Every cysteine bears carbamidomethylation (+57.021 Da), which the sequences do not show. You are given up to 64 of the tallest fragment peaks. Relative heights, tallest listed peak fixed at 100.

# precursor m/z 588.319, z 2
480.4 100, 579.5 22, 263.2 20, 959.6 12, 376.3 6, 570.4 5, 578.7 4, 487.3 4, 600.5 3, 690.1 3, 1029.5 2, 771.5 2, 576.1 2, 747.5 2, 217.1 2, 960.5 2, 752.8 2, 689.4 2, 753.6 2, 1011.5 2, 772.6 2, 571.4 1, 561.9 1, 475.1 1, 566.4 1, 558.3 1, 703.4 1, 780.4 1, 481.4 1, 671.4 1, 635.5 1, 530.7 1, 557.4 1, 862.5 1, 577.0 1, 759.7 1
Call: DTPDFIQVLK
Certainty: near certain, 99%
Modified residues: none
Cleavages seen: 5 of 9
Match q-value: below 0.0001
Fragment matches: y8++ 480.4; y4 487.3; precursor-H2O++ 579.5; y5 600.5; y6 747.5; y8 959.6; y8 isotope 960.5; b9 1029.5

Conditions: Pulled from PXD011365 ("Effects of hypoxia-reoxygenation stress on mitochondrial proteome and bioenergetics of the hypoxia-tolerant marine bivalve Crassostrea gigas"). Biological source: Magallana gigas. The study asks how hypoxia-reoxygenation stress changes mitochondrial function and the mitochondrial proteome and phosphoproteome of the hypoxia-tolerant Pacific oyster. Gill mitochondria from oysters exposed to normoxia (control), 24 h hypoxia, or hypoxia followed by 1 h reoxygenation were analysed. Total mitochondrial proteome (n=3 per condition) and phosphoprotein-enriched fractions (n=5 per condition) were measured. Conditions of this sample: material: gill mitochondria; extract: phosphoprotein-enriched mitochondrial proteins. The peptides result from digestion with trypsin. MS2 resolution: low (0.5 m/z tolerance).